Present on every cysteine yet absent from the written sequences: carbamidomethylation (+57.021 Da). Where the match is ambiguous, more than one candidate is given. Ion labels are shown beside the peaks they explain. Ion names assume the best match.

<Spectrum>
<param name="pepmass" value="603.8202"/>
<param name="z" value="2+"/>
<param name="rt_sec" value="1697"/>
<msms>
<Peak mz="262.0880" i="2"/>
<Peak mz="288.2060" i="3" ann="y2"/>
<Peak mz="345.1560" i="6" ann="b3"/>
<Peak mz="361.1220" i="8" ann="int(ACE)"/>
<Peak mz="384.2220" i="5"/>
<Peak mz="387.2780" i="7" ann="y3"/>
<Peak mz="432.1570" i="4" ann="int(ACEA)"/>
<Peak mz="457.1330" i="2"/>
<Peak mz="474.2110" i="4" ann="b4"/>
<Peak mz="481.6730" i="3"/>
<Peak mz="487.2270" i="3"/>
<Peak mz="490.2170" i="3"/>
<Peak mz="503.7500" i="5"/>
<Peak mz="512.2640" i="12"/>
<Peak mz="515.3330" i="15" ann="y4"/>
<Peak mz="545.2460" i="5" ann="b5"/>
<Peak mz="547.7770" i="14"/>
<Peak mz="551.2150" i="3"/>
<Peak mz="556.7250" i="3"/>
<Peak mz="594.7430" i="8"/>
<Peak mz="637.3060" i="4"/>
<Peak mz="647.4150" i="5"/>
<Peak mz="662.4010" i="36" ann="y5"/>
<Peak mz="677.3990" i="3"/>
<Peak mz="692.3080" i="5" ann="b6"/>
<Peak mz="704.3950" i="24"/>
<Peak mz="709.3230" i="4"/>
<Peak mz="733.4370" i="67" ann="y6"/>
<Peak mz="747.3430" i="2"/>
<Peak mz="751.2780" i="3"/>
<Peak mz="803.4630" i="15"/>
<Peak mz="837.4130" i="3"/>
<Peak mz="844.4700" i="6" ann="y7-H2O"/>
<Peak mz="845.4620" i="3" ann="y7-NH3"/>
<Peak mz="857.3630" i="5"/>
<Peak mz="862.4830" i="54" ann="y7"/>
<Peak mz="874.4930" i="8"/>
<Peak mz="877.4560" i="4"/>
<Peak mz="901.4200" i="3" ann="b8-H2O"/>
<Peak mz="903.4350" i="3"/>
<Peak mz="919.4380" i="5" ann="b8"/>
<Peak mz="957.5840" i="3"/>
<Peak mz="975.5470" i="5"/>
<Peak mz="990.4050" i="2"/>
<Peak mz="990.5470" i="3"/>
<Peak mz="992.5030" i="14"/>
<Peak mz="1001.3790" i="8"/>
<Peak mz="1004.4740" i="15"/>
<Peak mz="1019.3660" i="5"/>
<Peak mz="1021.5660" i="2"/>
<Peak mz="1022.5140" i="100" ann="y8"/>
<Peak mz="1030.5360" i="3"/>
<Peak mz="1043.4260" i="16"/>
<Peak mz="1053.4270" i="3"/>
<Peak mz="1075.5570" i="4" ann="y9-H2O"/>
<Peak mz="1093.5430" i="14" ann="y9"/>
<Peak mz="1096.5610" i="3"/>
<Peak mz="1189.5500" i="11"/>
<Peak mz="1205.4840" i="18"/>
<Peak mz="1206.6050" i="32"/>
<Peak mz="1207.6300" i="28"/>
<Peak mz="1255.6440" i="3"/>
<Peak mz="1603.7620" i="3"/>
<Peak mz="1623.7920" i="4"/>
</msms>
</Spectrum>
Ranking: {"LACEAFQVLR": "50%", "IACEAFQVLR": "50%"}
Leucine and isoleucine cannot be told apart here.
Observed mass: 1205.626 Da

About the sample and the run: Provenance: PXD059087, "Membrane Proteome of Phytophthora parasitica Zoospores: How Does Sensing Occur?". Organism of origin: Phytophthora nicotianae. Conditions of this sample: material: zoospore flagella membrane fraction; time: zoospore stage; medium: V8 liquid medium, then 2% water agar for 7 days, zoospores released in water; extract: membrane-enriched (Mem-PER), SDS-PAGE gel band in-gel tryptic digest. Protease: trypsin. Run on timsTOF Pro.